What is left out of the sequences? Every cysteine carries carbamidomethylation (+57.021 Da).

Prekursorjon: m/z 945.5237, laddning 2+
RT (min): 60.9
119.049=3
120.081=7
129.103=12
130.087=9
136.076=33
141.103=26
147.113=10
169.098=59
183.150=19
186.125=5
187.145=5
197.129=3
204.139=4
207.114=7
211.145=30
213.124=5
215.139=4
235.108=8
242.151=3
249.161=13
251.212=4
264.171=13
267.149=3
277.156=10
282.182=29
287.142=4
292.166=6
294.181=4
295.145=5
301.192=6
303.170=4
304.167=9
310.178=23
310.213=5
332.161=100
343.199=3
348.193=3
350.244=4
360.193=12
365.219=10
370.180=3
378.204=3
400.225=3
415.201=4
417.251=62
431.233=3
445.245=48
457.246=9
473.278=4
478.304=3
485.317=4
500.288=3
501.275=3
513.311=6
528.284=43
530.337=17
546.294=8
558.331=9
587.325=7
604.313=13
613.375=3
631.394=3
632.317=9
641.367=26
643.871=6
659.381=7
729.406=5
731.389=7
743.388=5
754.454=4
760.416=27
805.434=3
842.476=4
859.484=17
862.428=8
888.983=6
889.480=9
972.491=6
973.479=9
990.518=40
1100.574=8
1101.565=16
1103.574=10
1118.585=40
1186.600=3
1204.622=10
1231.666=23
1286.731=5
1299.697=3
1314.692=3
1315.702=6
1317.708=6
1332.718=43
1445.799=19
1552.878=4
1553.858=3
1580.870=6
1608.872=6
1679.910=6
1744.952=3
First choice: LPAYLTIQMVRFFYK, near certain
Theoretical neutral mass: 1889.0273 Da | Precursor mass error: +2.9 ppm | Share of listed intensity explained: 78% | Bonds covered: 14 of 14 | Protein match: Ubiquitin carboxyl-terminal hydrolase 14 (USP14, P54578) | Position in protein: 320-334 | Organism: Homo sapiens | Observed mass: 1889.033 Da
Assignments: 332.161 is int PAY, 417.251 is a4, 169.098 is int PA, 445.245 is b4, 1332.718 is y10, 1118.585 is y8, 990.518 is y7, 136.076 is Imm-Y, 211.145 is b2, 282.182 is b3, 760.416 is y5, 141.103 is int PA-28, 641.367 is b6-18, 310.178 is y2, 1231.666 is y9, 183.150 is a2, 1445.799 is y11, 530.337 is a5, 859.484 is y6, 1101.565 is y8-17, 249.161 is int YL-28, 264.171 is b3-18, 604.313 is y4, 129.103 is y1-18, 360.193 is int YLT-18, 277.156 is int YL, 147.113 is y1, 889.480 is y14^2+ M+1, 558.331 is b5, 457.246 is y3, 130.087 is y1-17, 546.294 is int PAYLT, 235.108 is int AY, 207.114 is int AY-28, 120.081 is Imm-F, 659.381 is b6, 888.983 is y14^2+, 643.871 is b11^2+, 292.166 is y2-18, 1315.702 is y10-17, 1580.870 is b13, 1608.872 is y12, 1679.910 is y13, 295.145 is int FF, 743.388 is y5-17, 1286.731 is b11, 187.145 is int LT-28, 1552.878 is a13, 754.454 is b7-18, 215.139 is int LT, 378.204 is int YLT, 242.151 is int IQ, 197.129 is int LT-18, 267.149 is int FF-28, 343.199 is int TIQ, 348.193 is int AYL

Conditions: Source organism: Homo sapiens. Enzyme used for proteolysis: trypsin. Frag. method: HCD.